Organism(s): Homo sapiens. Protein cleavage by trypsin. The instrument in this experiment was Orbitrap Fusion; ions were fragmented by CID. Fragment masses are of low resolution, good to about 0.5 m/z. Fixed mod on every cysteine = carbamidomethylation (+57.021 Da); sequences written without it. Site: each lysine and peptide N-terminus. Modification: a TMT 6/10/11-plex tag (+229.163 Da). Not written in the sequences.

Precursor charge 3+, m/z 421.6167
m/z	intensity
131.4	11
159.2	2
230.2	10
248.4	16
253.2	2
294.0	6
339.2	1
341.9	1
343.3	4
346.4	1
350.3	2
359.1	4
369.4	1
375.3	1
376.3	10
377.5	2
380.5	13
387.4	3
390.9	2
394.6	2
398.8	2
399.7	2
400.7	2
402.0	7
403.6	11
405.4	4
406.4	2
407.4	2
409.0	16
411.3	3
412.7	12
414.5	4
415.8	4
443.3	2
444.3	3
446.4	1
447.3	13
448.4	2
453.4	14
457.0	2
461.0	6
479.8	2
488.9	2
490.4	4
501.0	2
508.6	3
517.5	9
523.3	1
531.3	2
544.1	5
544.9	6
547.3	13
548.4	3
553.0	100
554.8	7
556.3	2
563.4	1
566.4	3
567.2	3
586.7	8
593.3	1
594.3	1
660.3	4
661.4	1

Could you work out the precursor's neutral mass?
In daltons, 1261.828, from (m/z − 1.00728) × 3.

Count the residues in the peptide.
7 residues.

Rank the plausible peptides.
1. LFGIRAK 0.98

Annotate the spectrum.
409.0 = b5++, 447.3 = y2+, 547.3 = b3+, 376.3 = y1+, 343.3 = b1+, 490.4 = b2+, 444.3 = b6++, 387.4 = y5++, 548.4 = b3+ iso1, 448.4 = y2+ iso1

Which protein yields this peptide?
Large ribosomal subunit protein eL13 (RPL13, P26373), residues 191 to 197.

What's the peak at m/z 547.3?
Peak m/z 547.3 -> b3+: the first 3 residues (LFG), charge 1+.